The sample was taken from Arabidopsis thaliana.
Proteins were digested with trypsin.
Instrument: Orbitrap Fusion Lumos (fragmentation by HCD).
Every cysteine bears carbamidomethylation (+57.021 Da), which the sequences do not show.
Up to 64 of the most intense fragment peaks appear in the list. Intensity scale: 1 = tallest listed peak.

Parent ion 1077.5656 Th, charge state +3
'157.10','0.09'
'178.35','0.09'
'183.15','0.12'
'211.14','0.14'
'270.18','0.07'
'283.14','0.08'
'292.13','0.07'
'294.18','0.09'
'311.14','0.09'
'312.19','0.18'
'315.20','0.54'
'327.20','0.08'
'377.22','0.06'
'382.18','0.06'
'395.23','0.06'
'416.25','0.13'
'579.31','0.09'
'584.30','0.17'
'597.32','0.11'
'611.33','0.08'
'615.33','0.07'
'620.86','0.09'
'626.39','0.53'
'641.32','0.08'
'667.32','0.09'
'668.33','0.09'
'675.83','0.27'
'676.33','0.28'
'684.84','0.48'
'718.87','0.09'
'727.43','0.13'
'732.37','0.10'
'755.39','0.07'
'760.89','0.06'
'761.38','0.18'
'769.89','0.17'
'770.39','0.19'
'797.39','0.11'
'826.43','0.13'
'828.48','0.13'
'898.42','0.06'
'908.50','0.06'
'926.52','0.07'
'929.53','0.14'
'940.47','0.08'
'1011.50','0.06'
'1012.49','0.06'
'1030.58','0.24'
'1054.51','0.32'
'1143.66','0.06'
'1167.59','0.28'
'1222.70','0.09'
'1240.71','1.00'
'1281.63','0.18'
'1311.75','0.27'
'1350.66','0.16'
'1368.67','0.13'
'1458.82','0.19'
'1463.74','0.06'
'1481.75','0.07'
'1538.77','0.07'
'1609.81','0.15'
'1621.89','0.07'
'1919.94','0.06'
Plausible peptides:
1. [Carbamyl]-IIGFHGSAGGNLNSLGAYFAPLTTTTPLTPAK (0.80)
Matched peaks:
157.10  b1
183.15  int(PL-CO)
211.14  int(PL)
270.18  b2
283.14  int(YF-CO)
292.13  int(GAY)
294.18  int(PLT-H2O)
311.14  int(YF)
312.19  int(PLT)
315.20  y3
327.20  b3
382.18  int(AYF)
416.25  y4
584.30  b12^2+
611.33  b5
615.33  int(PLTTTT)
620.86  y12^2+
626.39  y6
641.32  b13^2+
675.83  b14-H2O^2+
676.33  b14-H2O^2+ iso1
684.84  b14^2+
727.43  y7
732.37  b15-H2O^2+
755.39  b7
760.89  b16-H2O^2+
761.38  b16-NH3^2+
769.89  b16^2+
770.39  b16^2+ iso1
826.43  b8
828.48  y8
929.53  y9
940.47  b10
1030.58  y10
1054.51  b11
1143.66  y11
1167.59  b12
1222.70  y12-H2O
1240.71  y12
1281.63  b13
1311.75  y13
1350.66  b14-H2O
1368.67  b14
1458.82  y14
1463.74  b15-H2O
1481.75  b15
1538.77  b16
1609.81  b17
1621.89  y15
1919.94  b19